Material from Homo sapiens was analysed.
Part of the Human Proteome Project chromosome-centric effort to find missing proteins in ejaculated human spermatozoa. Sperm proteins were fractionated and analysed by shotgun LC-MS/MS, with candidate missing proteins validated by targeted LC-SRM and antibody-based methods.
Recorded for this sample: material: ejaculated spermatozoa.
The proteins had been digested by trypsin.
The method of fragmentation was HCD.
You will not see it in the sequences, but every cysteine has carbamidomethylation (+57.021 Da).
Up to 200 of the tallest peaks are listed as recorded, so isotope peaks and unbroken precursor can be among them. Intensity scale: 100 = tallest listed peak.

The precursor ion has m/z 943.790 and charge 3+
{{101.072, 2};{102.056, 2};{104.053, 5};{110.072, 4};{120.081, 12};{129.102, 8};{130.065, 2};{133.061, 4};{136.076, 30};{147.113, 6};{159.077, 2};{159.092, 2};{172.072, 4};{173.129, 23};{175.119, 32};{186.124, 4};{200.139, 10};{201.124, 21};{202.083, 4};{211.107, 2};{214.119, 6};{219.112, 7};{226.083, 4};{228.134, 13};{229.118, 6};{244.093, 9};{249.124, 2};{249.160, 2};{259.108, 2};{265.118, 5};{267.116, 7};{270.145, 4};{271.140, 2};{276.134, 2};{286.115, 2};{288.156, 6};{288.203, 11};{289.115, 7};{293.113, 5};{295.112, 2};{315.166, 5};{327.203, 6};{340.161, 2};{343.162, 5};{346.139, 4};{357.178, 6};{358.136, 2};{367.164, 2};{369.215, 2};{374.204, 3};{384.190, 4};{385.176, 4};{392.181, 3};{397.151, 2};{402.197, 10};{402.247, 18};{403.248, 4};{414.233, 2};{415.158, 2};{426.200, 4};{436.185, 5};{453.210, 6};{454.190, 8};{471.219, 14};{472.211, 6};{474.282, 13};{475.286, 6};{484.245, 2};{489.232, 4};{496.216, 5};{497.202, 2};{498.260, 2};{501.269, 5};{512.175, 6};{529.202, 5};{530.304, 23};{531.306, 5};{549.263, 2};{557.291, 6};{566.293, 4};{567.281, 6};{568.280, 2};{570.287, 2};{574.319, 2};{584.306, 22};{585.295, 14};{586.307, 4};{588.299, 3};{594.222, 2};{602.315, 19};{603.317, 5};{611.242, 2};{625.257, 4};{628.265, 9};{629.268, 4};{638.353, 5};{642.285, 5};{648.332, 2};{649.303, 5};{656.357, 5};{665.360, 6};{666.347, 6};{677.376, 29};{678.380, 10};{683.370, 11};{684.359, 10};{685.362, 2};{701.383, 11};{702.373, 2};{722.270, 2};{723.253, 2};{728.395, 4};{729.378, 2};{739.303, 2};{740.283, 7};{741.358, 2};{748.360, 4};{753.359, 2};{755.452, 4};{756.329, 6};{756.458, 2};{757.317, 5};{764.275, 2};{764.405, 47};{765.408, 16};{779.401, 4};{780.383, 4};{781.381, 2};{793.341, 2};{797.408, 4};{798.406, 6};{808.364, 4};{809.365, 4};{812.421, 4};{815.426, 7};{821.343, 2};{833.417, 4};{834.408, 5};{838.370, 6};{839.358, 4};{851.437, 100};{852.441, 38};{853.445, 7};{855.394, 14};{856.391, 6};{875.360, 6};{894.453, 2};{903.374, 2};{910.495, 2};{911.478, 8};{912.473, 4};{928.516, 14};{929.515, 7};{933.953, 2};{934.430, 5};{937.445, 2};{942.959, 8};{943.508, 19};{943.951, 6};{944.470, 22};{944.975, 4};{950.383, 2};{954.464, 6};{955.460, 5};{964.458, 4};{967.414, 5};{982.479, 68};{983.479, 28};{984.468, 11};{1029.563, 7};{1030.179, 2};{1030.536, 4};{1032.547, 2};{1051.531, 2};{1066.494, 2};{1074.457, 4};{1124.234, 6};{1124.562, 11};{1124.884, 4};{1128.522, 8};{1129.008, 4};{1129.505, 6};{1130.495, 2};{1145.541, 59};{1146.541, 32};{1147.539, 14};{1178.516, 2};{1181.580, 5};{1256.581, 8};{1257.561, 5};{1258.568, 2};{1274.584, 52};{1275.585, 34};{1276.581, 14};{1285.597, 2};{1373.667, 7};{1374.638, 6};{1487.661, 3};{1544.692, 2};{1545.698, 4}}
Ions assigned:
175.119: y1
288.203: y2
402.247: y3
530.304: y4
677.376: y5
764.405: y6
851.437: y7
982.479: y8
1145.541: y9
1274.584: y10
201.124: b2
288.156: b3
489.232: b5
602.315: b6
701.383: b7
815.426: b8
928.516: b9
834.408: y7-NH3
1128.522: y9-NH3
1256.581: y10-H2O
1257.561: y10-NH3
270.145: b3-H2O
357.178: b4-H2O
471.219: b5-H2O
584.306: b6-H2O
683.370: b7-H2O
684.359: b7-NH3
798.406: b8-NH3
910.495: b9-H2O
911.478: b9-NH3
173.129: a2
574.319: a6
172.072: internal NG
186.124: internal VN-CO
200.139: internal NL-CO
202.083: internal SN
214.119: internal VN
228.134: internal NL
229.118: internal ID
244.093: internal DQ
265.118: internal EY-CO
267.116: internal YM-CO
271.140: internal GNV
276.134: internal FQ
286.115: internal NGN
289.115: internal SSN
293.113: internal EY
295.112: internal YM
315.166: internal SNL
327.203: internal NLV
343.162: internal NID
358.136: internal DQN
392.181: internal VEY
402.197: internal LSSN
414.233: internal SNLV
415.158: internal DQNG
101.072: immonium Q
102.056: immonium E
104.053: immonium M
120.081: immonium F
136.076: immonium Y
403.248: y3 13C
531.306: y4 13C
603.317: b6 13C
678.380: y5 13C
685.362: b7-NH3 13C
765.408: y6 13C
852.441: y7 13C
853.445: y7 13C2
912.473: b9-NH3 13C
929.515: b9 13C
983.479: y8 13C
1146.541: y9 13C
1147.539: y9 13C2
1258.568: y10-NH3 13C
1275.585: y10 13C
1276.581: y10 13C2
Possible peptides:
#1 SLSSNLVNIDQNGNVEYMSSFQNIR: 99%
Elemental formula: C119H189N35O43S; Calculated monoisotopic mass: 2828.3399 Da; Explained intensity: 66%; Bonds covered: 17 of 24; Precursor neutral mass: 2828.348 Da